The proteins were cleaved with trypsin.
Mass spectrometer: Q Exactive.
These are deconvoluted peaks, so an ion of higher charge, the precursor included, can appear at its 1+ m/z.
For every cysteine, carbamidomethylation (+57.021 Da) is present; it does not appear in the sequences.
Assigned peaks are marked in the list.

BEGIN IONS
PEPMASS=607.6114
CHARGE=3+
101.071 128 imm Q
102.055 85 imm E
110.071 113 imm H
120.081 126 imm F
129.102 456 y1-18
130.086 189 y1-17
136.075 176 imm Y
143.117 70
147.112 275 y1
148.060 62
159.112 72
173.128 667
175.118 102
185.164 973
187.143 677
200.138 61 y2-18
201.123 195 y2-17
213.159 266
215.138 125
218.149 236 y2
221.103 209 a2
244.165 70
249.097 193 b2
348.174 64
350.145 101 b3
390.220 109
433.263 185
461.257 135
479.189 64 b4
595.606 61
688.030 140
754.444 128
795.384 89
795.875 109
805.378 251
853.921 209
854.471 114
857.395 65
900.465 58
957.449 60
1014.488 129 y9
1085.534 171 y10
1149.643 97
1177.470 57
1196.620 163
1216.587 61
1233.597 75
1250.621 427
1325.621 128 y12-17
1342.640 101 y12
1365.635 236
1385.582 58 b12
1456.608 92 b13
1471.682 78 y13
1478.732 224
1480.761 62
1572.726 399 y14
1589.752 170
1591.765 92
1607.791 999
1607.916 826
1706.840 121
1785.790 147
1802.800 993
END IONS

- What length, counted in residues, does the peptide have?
  The peptide is 16 residues long.

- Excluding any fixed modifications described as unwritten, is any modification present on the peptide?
  Yes. To report: cyclisation to pyroglutamate on the N-terminus.

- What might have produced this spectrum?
  [Gln->pyro-Glu]-QHTEQEASYGRDAFAK, very high

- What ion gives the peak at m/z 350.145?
  For m/z 350.145, the assignment is b3: the first 3 residues (QHT), charge 1+.